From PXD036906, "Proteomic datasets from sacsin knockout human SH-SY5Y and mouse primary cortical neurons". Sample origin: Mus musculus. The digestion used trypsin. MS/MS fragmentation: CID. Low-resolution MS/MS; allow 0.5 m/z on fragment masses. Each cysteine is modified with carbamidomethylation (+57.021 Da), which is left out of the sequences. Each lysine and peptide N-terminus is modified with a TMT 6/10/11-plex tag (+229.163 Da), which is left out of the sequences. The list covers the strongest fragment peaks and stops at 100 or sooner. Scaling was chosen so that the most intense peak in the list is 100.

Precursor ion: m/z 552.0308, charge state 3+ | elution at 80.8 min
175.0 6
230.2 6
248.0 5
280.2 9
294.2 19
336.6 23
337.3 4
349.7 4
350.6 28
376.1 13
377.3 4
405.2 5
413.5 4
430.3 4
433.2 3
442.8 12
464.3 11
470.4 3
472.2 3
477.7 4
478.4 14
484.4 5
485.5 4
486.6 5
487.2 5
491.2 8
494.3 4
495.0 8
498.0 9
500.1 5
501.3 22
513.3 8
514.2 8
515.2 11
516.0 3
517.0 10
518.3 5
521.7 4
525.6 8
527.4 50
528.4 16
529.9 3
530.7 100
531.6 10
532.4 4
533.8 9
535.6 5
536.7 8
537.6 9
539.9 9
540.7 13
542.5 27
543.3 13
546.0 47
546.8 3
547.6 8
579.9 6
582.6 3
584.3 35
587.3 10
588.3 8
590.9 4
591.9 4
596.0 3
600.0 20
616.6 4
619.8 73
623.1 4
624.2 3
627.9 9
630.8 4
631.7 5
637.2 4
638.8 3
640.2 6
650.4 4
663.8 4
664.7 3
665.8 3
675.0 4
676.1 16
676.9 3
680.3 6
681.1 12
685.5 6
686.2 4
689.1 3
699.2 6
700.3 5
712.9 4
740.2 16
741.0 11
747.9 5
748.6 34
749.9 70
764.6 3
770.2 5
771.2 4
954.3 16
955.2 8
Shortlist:
1. KLPSAVIALQR - 99%
PTMs: only the fixed ones
Molecular formula: C70[13C]8H138N18[15N]2O18
Theoretical neutral mass: 1653.0707 Da
Precursor error: -0.1 ppm
Explained intensity: 21%
Bond coverage: 5 of 10
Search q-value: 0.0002
Neutral mass: 1653.071 Da
Stretches of unproven order: L2-S4, A5-I7, L9-Q10
Annotation: 175.0 = y1 | 294.2 = b1++ | 350.6 = y6++ or b2++ | 442.8 = b4++ | 487.2 = y4 | 546.0 = precursor-H2O+++ | 584.3 = b7++ | 587.3 = b1 | 619.8 = b8++